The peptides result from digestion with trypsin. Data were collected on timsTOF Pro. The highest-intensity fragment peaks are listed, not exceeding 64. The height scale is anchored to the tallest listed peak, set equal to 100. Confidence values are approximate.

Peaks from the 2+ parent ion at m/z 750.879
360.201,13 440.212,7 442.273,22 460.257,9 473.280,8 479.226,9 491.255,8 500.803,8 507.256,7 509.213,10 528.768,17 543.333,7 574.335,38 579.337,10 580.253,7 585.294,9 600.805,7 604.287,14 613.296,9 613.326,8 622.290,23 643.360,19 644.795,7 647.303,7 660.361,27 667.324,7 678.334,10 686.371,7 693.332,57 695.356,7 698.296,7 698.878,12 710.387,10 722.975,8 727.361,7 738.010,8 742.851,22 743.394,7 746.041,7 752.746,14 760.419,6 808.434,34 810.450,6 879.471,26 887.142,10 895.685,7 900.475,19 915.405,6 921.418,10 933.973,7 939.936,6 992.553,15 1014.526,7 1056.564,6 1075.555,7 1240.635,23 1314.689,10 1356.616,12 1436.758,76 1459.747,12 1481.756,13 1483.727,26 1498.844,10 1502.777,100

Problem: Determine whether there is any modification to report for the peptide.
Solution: Yes, oxidation on M2 and oxidation on M3.

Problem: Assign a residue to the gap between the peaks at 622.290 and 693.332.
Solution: The interval measures 71.042 and matches alanine (A), residue mass 71.037.

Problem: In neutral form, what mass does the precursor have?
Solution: 1499.743 Da, where the mass equals 2 times (m/z − 1.00728).

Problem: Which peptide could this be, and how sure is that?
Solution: LM[+15.9949]M[+15.9949]TLAFSTLGQR (0.99)

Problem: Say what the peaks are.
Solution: y3+ 360.20; y4+ 473.28; y5+ 574.34; y7+ 808.43; y8+ 879.47; y9+ 992.55; y11+ 1240.64; b4+ 509.21; b5+ 622.29; b6+ 693.33; y6-H2O+ 643.36; b5-H2O+ 604.29

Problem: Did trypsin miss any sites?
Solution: No missed cleavages.

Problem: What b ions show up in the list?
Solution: b4, b5 and b6.

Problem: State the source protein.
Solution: Scavenger receptor class B member 1 (SCARB1, O18824), residues 157 to 169.